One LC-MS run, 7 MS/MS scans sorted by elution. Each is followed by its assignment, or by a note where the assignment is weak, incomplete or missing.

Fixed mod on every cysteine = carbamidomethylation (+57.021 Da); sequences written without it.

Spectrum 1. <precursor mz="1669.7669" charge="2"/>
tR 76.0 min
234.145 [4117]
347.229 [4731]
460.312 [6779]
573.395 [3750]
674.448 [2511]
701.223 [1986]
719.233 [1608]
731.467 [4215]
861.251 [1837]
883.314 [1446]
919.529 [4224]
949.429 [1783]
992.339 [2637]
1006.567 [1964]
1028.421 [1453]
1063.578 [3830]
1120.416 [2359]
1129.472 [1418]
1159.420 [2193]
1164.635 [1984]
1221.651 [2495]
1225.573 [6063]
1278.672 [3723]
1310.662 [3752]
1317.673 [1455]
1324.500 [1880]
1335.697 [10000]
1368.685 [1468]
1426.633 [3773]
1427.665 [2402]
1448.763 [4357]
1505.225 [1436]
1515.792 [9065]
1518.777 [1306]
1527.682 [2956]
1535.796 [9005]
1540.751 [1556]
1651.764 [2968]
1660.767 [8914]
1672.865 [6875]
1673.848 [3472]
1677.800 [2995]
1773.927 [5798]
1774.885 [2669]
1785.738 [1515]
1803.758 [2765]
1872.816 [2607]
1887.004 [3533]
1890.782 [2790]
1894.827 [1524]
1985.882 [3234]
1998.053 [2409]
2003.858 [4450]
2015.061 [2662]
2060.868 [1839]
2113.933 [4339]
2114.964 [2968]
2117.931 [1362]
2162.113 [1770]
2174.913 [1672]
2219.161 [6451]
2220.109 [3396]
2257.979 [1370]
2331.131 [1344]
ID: EAENCDCLQGFQLTHSLGGGTGSGMGTLLISK [probable, 90%]
Ions assigned:
| m/z | ion |
|---|---|
| 234.145 | y2 |
| 347.229 | y3 |
| 460.312 | y4 |
| 573.395 | y5 |
| 674.448 | y6 |
| 701.223 | b6-H2O |
| 719.233 | b6 |
| 731.467 | y7 |
| 861.251 | b7-H2O |
| 919.529 | y9 |
| 992.339 | b8 |
| 1006.567 | y10 |
| 1063.578 | y11 |
| 1120.416 | b9 |
| 1129.472 | b21-H2O++ |
| 1159.420 | b10-H2O |
| 1164.635 | y12 |
| 1221.651 | y13 |
| 1278.672 | y14 |
| 1310.662 | y26++ |
| 1317.673 | y15-H2O |
| 1324.500 | b11 |
| 1335.697 | y15 |
| 1448.763 | y16 |
| 1505.225 | y29++ |
| 1518.777 | y17-NH3 |
| 1535.796 | y17 |
| 1660.767 | prec-H2O++ |
| 1672.865 | y18 |
| 1773.927 | y19 |
| 1785.738 | b15-H2O |
| 1803.758 | b15 |
| 1887.004 | y20 |
| 1890.782 | b16 |
| 1985.882 | b17-H2O |
| 1998.053 | y21-NH3 |
| 2003.858 | b17 |
| 2015.061 | y21 |
| 2060.868 | b18 |
| 2117.931 | b19 |
| 2162.113 | y22 |
| 2174.913 | b20 |
| 2219.161 | y23 |
| 2257.979 | b21-H2O |

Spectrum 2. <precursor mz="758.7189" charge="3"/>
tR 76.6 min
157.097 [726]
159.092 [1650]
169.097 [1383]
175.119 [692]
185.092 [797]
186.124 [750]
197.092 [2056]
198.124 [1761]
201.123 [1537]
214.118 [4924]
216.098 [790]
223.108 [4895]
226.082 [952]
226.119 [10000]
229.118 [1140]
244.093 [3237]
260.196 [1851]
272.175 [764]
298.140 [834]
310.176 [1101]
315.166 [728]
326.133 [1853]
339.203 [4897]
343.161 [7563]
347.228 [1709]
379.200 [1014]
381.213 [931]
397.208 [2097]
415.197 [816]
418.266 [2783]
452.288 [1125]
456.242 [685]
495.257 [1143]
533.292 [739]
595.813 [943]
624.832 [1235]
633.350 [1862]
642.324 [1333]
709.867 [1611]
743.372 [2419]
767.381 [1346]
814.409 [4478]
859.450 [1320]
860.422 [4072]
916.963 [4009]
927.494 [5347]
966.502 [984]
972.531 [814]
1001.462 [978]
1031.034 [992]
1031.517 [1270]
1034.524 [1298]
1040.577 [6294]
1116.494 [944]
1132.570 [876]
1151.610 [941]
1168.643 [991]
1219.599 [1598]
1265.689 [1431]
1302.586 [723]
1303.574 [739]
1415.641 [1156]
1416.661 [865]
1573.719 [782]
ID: VNEVLWDLDRPFEQDASLK [secure, 99%]
Ions assigned:
| m/z | ion |
|---|---|
| 159.092 | imm. W |
| 186.124 | a2 |
| 197.092 | b2-NH3 |
| 201.123 | y4-NH3++ |
| 214.118 | b2 |
| 260.196 | y2 |
| 315.166 | a3 |
| 326.133 | b3-NH3 |
| 343.161 | b3 |
| 347.228 | y3 |
| 415.197 | int(LWD) |
| 418.266 | y4 |
| 456.242 | int(NEVL) |
| 533.292 | y5 |
| 595.813 | y10++ |
| 709.867 | y12++ |
| 767.381 | y13++ |
| 860.422 | y14++ |
| 916.963 | y15++ |
| 966.502 | y16++ |
| 1034.524 | y9 |
Likely co-fragmented peptide: SYPQLLATFNAYK (2+), giving y2 310.176, y3 381.213, y4 495.257, y5 642.324, y6 743.372, y7 814.409, y8 927.494, y9 1040.577, y10 1168.643, y11 1265.689

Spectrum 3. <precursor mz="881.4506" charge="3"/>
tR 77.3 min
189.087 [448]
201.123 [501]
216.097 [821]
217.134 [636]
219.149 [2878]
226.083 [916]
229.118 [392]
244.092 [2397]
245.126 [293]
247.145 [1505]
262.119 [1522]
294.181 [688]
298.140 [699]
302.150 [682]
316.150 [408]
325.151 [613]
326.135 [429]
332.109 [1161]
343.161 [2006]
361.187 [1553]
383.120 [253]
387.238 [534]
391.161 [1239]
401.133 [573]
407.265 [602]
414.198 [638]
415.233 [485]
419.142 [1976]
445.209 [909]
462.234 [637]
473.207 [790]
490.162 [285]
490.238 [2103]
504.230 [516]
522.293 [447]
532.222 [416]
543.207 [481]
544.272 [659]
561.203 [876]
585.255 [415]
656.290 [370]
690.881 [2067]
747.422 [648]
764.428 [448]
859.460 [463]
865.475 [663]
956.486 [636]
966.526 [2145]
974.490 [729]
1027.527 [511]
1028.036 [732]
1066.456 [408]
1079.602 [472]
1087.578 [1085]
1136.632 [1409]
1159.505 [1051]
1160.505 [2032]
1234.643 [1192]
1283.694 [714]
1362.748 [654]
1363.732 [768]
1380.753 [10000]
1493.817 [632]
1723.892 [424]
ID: VFNEVAASTDDIPFGITTNKDLFK [secure, 99%]
Ions assigned:
| m/z | ion |
|---|---|
| 189.087 | int(ST) |
| 201.123 | int(EV-CO) |
| 216.097 | int(TN) |
| 217.134 | int(PF-CO) |
| 219.149 | a2 |
| 226.083 | int(NE-H2O) |
| 229.118 | int(EV) |
| 244.092 | int(NE) |
| 245.126 | int(PF) |
| 247.145 | b2 |
| 262.119 | int(FN) |
| 294.181 | y2 |
| 302.150 | int(PFG) |
| 325.151 | int(NEV-H2O) |
| 332.109 | int(TDD) |
| 343.161 | int(NEV) |
| 361.187 | b3 |
| 391.161 | int(FNE) |
| 407.265 | y3 |
| 414.198 | int(NEVA) |
| 415.233 | int(IPFG) |
| 419.142 | int(STDD) |
| 473.207 | b4-NH3 |
| 522.293 | y4 |
| 690.881 | y12++ |
| 747.422 | y13++ |
| 764.428 | y6 |
| 865.475 | y7 |
| 956.486 | y17++ |
| 966.526 | y8 |
| 1027.527 | y19++ |
| 1028.036 | y19++ isotope |
| 1079.602 | y9 |
| 1136.632 | y10 |
| 1283.694 | y11 |
| 1362.748 | y12-H2O |
| 1363.732 | y12-NH3 |
| 1380.753 | y12 |
| 1723.892 | y15 |

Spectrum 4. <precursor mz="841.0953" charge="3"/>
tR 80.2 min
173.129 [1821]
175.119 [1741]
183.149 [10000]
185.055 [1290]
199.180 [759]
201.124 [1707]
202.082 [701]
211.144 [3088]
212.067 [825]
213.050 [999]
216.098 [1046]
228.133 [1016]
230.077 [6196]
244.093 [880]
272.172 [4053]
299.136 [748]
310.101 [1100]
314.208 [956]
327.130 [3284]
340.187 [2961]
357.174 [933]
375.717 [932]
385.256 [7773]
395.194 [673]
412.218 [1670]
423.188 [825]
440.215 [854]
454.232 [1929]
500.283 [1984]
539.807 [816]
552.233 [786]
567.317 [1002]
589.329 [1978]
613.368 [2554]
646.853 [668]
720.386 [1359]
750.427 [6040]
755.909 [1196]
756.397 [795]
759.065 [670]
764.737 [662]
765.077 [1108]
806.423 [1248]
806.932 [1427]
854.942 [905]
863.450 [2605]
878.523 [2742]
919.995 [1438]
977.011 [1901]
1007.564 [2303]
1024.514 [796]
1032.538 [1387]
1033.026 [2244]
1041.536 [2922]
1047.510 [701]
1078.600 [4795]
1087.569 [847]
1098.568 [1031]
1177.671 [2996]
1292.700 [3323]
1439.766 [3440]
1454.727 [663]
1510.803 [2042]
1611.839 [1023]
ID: DNPIENLNTAFDVAEKHLDIPR [secure, 99%]
Ions assigned:
| m/z | ion |
|---|---|
| 175.119 | y1 |
| 183.149 | int(PI-CO) |
| 202.082 | a2 |
| 211.144 | int(PI) |
| 212.067 | b2-H2O |
| 213.050 | b2-NH3 |
| 216.098 | int(NT) |
| 228.133 | int(NL) |
| 230.077 | b2 |
| 244.093 | int(EN) |
| 272.172 | y2 |
| 299.136 | a3 |
| 310.101 | b3-NH3 |
| 327.130 | b3 |
| 340.187 | int(PIE) |
| 357.174 | int(IEN) |
| 375.717 | y6++ |
| 385.256 | y3 |
| 412.218 | a4 |
| 423.188 | b4-NH3 |
| 440.215 | b4 |
| 454.232 | int(NPIE) |
| 500.283 | y4 |
| 539.807 | y9++ |
| 552.233 | b5-NH3 |
| 567.317 | int(PIENL) |
| 613.368 | y5 |
| 646.853 | y11++ |
| 720.386 | y12++ |
| 750.427 | y6 |
| 755.909 | y13++ |
| 764.737 | y20+++ |
| 765.077 | y20+++ isotope |
| 806.423 | y14++ |
| 854.942 | y15-NH3++ |
| 863.450 | y15++ |
| 878.523 | y7 |
| 919.995 | y16++ |
| 977.011 | y17++ |
| 1007.564 | y8 |
| 1032.538 | y18-H2O++ |
| 1033.026 | y18-NH3++ |
| 1041.536 | y18++ |
| 1078.600 | y9 |
| 1177.671 | y10 |
| 1292.700 | y11 |
| 1439.766 | y12 |
| 1510.803 | y13 |
| 1611.839 | y14 |

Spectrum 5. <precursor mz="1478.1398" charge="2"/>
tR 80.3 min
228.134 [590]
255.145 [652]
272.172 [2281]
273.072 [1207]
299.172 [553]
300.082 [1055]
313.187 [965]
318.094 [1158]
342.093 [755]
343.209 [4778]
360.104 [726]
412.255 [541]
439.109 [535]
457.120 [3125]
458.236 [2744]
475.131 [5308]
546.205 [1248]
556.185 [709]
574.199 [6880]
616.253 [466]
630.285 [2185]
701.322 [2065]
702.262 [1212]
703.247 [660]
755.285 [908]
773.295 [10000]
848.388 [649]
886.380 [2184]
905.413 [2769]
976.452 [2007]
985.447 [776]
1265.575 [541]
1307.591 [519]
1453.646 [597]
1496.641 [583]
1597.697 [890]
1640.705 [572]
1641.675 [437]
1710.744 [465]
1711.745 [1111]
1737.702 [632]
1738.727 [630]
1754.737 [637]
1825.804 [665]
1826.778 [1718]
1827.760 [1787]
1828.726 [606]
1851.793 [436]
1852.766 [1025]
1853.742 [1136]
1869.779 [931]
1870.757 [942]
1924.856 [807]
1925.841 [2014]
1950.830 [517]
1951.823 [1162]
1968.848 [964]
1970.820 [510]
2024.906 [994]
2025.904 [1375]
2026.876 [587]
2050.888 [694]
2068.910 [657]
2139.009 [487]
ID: [Acetyl]-CDDEVAALVVDNGSGM[Oxidation]CKAGFAGDDAPR [favoured, 70%] / CDDEVAALVVDNGSGM[Oxidation]CK[Acetyl]AGFAGDDAPR [outside chance, 20%]
Ions assigned (first sequence):
| m/z | ion |
|---|---|
| 255.145 | y2-NH3 |
| 272.172 | y2 |
| 342.093 | int(DDE-H2O) |
| 343.209 | y3 |
| 360.104 | int(DDE) |
| 458.236 | y4 |
| 630.285 | y6 |
| 701.322 | y7 |
| 848.388 | y8 |
| 905.413 | y9 |
| 976.452 | y10 |

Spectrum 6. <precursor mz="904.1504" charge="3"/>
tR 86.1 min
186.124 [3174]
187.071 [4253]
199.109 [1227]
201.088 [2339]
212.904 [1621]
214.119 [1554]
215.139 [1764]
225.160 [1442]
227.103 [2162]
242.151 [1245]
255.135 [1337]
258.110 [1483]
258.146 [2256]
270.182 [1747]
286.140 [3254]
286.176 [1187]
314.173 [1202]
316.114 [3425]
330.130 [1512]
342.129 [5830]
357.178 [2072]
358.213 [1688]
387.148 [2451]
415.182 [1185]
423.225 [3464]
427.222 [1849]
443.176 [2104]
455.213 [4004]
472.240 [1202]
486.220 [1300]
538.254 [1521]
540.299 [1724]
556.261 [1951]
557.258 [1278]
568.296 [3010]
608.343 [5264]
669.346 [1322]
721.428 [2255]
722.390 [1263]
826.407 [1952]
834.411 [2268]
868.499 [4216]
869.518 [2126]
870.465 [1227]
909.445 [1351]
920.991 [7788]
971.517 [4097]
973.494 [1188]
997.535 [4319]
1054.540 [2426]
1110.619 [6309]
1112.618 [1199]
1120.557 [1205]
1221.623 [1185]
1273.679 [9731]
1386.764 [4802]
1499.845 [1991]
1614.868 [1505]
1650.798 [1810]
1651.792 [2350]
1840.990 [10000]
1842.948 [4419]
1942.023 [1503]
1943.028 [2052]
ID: AVVGEEALTPEDLLYLEFLGKFEK [secure, 99%]
Ions assigned:
| m/z | ion |
|---|---|
| 186.124 | int(GK) |
| 187.071 | int(GE) |
| 199.109 | int(TP) |
| 201.088 | int(EA) |
| 215.139 | int(LT) |
| 227.103 | int(PE) |
| 258.146 | y2-H2O |
| 270.182 | b3 |
| 286.140 | int(VGE) |
| 286.176 | int(ALT) |
| 314.173 | int(EAL) |
| 316.114 | int(GEE) |
| 330.130 | int(EEA) |
| 342.129 | int(PED) |
| 415.182 | int(VGEE) |
| 423.225 | y3 |
| 443.176 | int(TPED) |
| 455.213 | int(PEDL) |
| 568.296 | int(PEDLL) |
| 608.343 | y5 |
| 721.428 | y6 |
| 868.499 | y7 |
| 870.465 | b9 |
| 920.991 | y15++ |
| 971.517 | y16++ |
| 997.535 | y8 |
| 1110.619 | y9 |
| 1273.679 | y10 |
| 1386.764 | y11 |
| 1499.845 | y12 |
| 1614.868 | y13 |
| 1840.990 | y15 |
| 1842.948 | b17 |
| 1942.023 | y16 |
| 1943.028 | y16 isotope |

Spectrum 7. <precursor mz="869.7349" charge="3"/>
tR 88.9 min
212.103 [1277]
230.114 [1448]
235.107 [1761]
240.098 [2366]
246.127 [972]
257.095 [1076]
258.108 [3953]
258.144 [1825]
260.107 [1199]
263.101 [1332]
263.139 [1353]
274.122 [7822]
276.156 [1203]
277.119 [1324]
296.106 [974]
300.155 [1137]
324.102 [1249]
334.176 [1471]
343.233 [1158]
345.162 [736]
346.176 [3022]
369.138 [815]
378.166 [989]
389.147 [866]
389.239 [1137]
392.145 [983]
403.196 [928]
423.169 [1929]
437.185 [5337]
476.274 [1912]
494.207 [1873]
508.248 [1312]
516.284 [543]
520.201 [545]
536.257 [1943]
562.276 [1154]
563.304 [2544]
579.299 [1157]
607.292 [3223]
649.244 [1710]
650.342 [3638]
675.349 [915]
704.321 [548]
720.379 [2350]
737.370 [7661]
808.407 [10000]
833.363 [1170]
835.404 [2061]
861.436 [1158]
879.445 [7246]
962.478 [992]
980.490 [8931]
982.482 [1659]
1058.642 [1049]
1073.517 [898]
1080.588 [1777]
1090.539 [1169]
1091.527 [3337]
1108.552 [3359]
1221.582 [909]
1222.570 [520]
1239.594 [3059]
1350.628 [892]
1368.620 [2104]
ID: LCYVALDFEQEMQTAASSSSLEK [secure, 99%]
Ions assigned:
| m/z | ion |
|---|---|
| 212.103 | int(QT-H2O) |
| 230.114 | int(QT) |
| 235.107 | int(DF-CO) |
| 240.098 | int(EQ-H2O) |
| 246.127 | a2 |
| 258.108 | int(EQ) |
| 258.144 | y2-H2O |
| 260.107 | int(MQ) |
| 263.101 | int(DF) |
| 263.139 | int(YV) |
| 274.122 | b2 |
| 276.156 | y2 |
| 277.119 | int(FE) |
| 296.106 | int(CY-CO) |
| 300.155 | int(ALD) |
| 324.102 | int(CY) |
| 334.176 | int(YVA) |
| 389.147 | int(QEM) |
| 389.239 | y3 |
| 392.145 | int(DFE) |
| 423.169 | int(CYV) |
| 437.185 | b3 |
| 476.274 | y4 |
| 494.207 | int(CYVA) |
| 536.257 | b4 |
| 563.304 | y5 |
| 579.299 | a5 |
| 607.292 | b5 |
| 650.342 | y6 |
| 720.379 | b6 |
| 737.370 | y7 |
| 808.407 | y8 |
| 835.404 | b7 |
| 861.436 | y9-H2O |
| 879.445 | y9 |
| 962.478 | y10-H2O |
| 980.490 | y10 |
| 982.482 | b8 |
| 1090.539 | y11-H2O |
| 1091.527 | y11-NH3 |
| 1108.552 | y11 |
| 1222.570 | y12-NH3 |
| 1368.620 | b11 |

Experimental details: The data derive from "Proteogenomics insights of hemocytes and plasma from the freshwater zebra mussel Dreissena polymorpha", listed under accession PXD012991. Source organism: Dreissena polymorpha. The digesting enzyme was trypsin. Which instrument? Q Exactive.